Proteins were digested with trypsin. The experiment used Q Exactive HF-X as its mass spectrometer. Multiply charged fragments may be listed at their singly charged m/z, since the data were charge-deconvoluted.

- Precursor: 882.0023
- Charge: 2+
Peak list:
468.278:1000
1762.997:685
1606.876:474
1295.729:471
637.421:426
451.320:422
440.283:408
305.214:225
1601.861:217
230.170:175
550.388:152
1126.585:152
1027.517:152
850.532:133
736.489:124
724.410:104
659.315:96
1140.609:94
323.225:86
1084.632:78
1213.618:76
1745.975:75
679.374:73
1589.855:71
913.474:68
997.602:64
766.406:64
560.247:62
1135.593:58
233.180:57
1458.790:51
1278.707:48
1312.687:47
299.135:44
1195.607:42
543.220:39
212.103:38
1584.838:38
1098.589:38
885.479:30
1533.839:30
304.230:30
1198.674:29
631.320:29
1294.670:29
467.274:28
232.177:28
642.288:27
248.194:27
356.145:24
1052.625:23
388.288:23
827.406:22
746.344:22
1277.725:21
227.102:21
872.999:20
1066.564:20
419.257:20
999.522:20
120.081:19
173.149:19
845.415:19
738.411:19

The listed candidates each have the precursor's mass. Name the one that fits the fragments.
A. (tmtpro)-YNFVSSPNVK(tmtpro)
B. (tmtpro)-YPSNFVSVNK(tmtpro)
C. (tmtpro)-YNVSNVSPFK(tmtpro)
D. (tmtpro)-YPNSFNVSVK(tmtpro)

(tmtpro)-YPNSFNVSVK(tmtpro), labeled D. Matches (b and y ions) = 6 for A, 9 for B, 4 for C and 17 for D.

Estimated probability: 0.99
Assigned peaks:
* 120.081 = Imm-F
* 212.103 = internal-PN
* 299.135 = internal-PNS
* 305.214 = intact tag
* 440.283 = a1
* 451.320 = y1
* 468.278 = b1
* 550.388 = y2
* 560.247 = internal-PNSFN
* 637.421 = y3
* 659.315 = internal-PNSFNV
* 679.374 = b3
* 736.489 = y4
* 738.411 = a4
* 766.406 = b4
* 850.532 = y5
* 872.999 = parent-H2O(2+)
* 885.479 = a5
* 913.474 = b5
* 997.602 = y6
* 999.522 = a6
* 1027.517 = b6
* 1084.632 = y7
* 1098.589 = a7
* 1126.585 = b7
* 1195.607 = b8-H2O
* 1198.674 = y8
* 1213.618 = b8
* 1277.725 = y9-H2O
* 1278.707 = y9-NH3
* 1294.670 = b9-H2O
* 1295.729 = y9
* 1312.687 = b9
* 1762.997 = parent